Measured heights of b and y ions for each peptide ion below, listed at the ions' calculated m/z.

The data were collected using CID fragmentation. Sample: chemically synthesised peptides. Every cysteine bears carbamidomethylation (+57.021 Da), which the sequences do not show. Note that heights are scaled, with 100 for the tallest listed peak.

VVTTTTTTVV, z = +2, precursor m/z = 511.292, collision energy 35
BEGIN PEAKS
199.144	11 b2
217.155	6 y2
300.192	4 b3
318.202	4 y3
401.239	4 b4
419.250	13 y4
502.287	100 b5
520.298	9 y5
603.335	15 b6
621.345	4 y6
704.383	5 b7
722.393	4 y7
805.430	12 b8
823.441	4 y8
904.499	54 b9
END PEAKS

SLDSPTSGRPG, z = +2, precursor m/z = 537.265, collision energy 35
BEGIN PEAKS
173.092	34 y2
201.123	21 b2
316.150	17 b3
329.193	5 y3
336.177	14 y7++
379.693	6 y8++
386.215	20 y4
403.182	37 b4
437.207	7 y9++
451.222	9 b9++
473.247	15 y5
493.749	5 y10++
499.749	3 b10++
500.235	4 b5
574.294	8 y6
601.283	6 b6
671.347	100 y7
688.315	6 b7
745.336	3 b8
758.379	32 y8
873.406	68 y9
901.437	44 b9
END PEAKS

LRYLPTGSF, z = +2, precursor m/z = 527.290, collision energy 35
BEGIN PEAKS
166.086	17 y1
253.118	12 y2
270.192	4 b2
310.140	7 y3
401.235	2 b7++
411.187	2 y4
433.256	3 b3
444.751	61 b8++
508.240	86 y5
546.340	100 b4
621.324	2 y6
643.393	4 b5
744.440	21 b6
784.388	5 y7
801.462	17 b7
888.494	41 b8
END PEAKS

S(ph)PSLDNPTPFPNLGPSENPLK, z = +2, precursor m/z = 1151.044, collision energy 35
BEGIN PEAKS
357.250	7 y3
465.174	2 b4
471.293	12 y4
580.201	9 b5
583.314	3 y11++
600.335	2 y5
656.848	1 y12++
687.367	2 y6
694.244	8 b6
705.375	6 y13++
755.899	3 y14++
784.420	22 y7
791.297	1 b7
804.425	8 y15++
841.441	56 y8
861.446	25 y16++
892.345	7 b8
918.960	6 y17++
954.525	20 y9
975.502	13 y18++
989.398	2 b9
1019.018	8 y19++
1067.544	7 y20++
1068.568	8 y10
1136.466	10 b10
1165.621	94 y11
1233.519	2 b11
1312.690	6 y12
1347.562	7 b12
1409.742	100 y13
1460.646	10 b13
1510.790	5 y14
1517.667	3 b14
1607.843	42 y15
1721.886	17 y16
1830.795	4 b17
1836.913	10 y17
1944.838	6 b18
END PEAKS

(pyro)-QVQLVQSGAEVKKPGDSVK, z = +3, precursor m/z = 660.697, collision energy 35
BEGIN PEAKS
211.108	2 b2
333.213	2 y3
339.166	35 b3
452.250	32 b4
479.290	2 y9++
543.811	1 y10++
551.319	15 b5
579.330	3 y11++
602.314	4 y6
607.841	12 y12++
651.357	28 y13++
715.386	100 y14++
730.409	1 y7
764.920	76 y15++
766.409	15 b7
821.462	31 y16++
824.439	3 b16++
885.491	1 y17++
END PEAKS

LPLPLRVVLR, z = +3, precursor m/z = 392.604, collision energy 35
BEGIN PEAKS
211.144	7 b2
324.228	2 b3
426.793	23 y7++
483.335	29 y8++
531.861	100 y9++
END PEAKS

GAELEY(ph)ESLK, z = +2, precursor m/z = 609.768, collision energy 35
BEGIN PEAKS
258.108	21 b3
260.197	3 y2
347.229	7 y3
371.193	18 b4
424.676	11 y6++
476.271	16 y4
481.218	15 y7++
500.235	31 b5
545.739	32 y8++
581.257	11 y9++
719.301	86 y5
743.265	7 b6
848.344	100 y6
872.307	5 b7
959.339	7 b8
961.428	80 y7
1072.423	21 b9
1090.470	2 y8
END PEAKS

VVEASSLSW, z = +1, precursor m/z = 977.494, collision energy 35
BEGIN PEAKS
292.129	3 y2
328.187	3 b3
399.224	8 b4
405.213	2 y3
486.256	13 b5
492.245	5 y4
573.288	21 b6
579.277	21 y5
650.314	74 y6
686.372	100 b7
773.404	93 b8
779.357	23 y7
END PEAKS

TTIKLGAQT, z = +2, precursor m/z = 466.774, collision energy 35
BEGIN PEAKS
203.103	44 b2
365.727	11 y7++
376.183	11 y4
407.245	61 b8++
444.282	50 b4
489.267	11 y5
557.366	11 b5
614.387	11 b6
617.362	33 y6
685.424	11 b7
730.446	100 y7
813.483	28 b8
END PEAKS

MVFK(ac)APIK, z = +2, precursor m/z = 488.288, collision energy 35
BEGIN PEAKS
231.116	27 b2
357.250	16 y3
373.234	46 y6++
378.185	5 b3
422.768	3 y7++
428.287	14 y4
548.290	7 b4
598.392	13 y5
619.327	10 b5
745.461	100 y6
829.464	5 b7
844.529	7 y7
END PEAKS

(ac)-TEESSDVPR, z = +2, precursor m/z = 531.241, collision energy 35
BEGIN PEAKS
175.119	7 y1
243.637	1 y4++
272.172	74 y2
273.108	10 b2
371.240	9 y3
402.151	8 b3
459.712	17 y8++
486.267	13 y4
489.183	16 b4
573.299	13 y5
576.215	3 b5
660.331	18 y6
691.242	10 b6
789.374	7 y7
790.310	100 b7
887.363	8 b8
END PEAKS

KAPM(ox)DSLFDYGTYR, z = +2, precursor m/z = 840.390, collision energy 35
BEGIN PEAKS
496.251	6 y4
559.254	6 b5
659.315	43 y5
692.298	1 y11++
740.824	100 y12++
759.371	2 b7
774.342	7 y6
776.343	21 y13++
906.439	2 b8
921.410	13 y7
1021.466	20 b9
1034.494	5 y8
1121.526	17 y9
1236.553	7 y10
1383.589	1 y11
1480.641	4 y12
1551.678	2 y13
END PEAKS